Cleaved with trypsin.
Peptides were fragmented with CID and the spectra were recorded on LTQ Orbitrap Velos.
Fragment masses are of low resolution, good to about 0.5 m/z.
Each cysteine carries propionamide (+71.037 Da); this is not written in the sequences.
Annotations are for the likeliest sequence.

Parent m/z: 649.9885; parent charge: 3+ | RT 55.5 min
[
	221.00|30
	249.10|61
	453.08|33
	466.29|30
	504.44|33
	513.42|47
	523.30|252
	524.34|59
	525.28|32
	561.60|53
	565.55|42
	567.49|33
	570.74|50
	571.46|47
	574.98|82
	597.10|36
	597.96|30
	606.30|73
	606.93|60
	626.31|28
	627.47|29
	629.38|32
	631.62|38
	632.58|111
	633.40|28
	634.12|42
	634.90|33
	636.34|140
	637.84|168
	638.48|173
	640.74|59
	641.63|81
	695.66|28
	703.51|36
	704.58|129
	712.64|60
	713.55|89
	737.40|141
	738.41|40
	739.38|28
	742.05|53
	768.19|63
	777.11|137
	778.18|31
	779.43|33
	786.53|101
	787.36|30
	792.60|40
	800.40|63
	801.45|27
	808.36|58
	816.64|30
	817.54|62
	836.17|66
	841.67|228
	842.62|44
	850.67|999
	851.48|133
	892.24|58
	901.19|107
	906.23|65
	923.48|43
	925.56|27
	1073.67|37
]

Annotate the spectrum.
249.10 b2+
466.29 y4+
513.42 b9++
523.30 y5+
524.34 y5+ isotope
570.74 b10++
574.98 y12++
606.30 b11++
636.34 y6+
704.58 b13-H2O++
713.55 b13++
737.40 y7+
738.41 y7+ isotope
742.05 b14++
777.11 y15++
800.40 b6+
801.45 b6+ isotope
808.36 y8+
850.67 y16++
901.19 y17++
923.48 y9+

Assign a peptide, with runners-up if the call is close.
FTFEKFPGADATLGTSMK, confident, 99%

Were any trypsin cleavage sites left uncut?
Cleavage did not occur after K5; the total is 1.

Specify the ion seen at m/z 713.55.
The ion b13++ accounts for m/z 713.55: the first 13 residues (FTFEKFPGADATL), charge 2+.

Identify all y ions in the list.
y4, y5, y6, y7, y8, y9, y12, y15, y16 and y17.

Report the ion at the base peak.
That's y16++ at m/z 850.67, in other words the last 16 residues (FEKFPGADATLGTSMK), charge 2+.